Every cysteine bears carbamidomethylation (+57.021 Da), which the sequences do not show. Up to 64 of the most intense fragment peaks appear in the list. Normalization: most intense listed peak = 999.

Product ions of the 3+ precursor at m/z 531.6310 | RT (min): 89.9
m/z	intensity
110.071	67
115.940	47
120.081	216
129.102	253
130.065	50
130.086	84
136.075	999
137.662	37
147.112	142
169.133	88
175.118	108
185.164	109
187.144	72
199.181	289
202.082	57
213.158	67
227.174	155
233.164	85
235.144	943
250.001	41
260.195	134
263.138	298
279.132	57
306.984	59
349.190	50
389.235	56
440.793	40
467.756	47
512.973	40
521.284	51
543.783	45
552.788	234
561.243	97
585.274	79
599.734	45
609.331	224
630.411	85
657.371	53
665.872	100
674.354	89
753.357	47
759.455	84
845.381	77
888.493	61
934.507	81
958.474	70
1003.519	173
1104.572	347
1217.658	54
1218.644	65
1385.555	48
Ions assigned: 147.112 y1 +K | 260.195 y2 +L | 389.235 y3 +E | 630.411 y5 +LK | 759.455 y6 +E | 888.493 y7 +E | 1003.519 y8 +D | 1104.572 y9 +T | 552.788 y9^2 | 1217.658 y10 +L | 609.331 y10^2 | 665.872 y11^2 +I | 263.138 b2 +YV | 129.102 y1-H2O | 130.086 y1-NH3 | 543.783 y9-H2O^2 | 235.144 a2 | 185.164 VI-CO internal | 199.181 IL-CO internal | 213.158 VI internal | 227.174 IL internal | 136.075 immonium Y
Top hit: YVILTDEELKELK
Conf.: 0.99
Other candidates: none found
PTMs: none
Formula: C73H121N15O24
Bond coverage: 10 of 12

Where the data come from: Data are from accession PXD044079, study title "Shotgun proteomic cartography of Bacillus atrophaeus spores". Taxon: Bacillus atrophaeus ATCC 9372. Recorded for this sample: strain: ATCC 9372; material: spores; extract: SDS-PAGE single band, trypsin digest. Protease for the digest: trypsin. Which instrument? Q Exactive HF.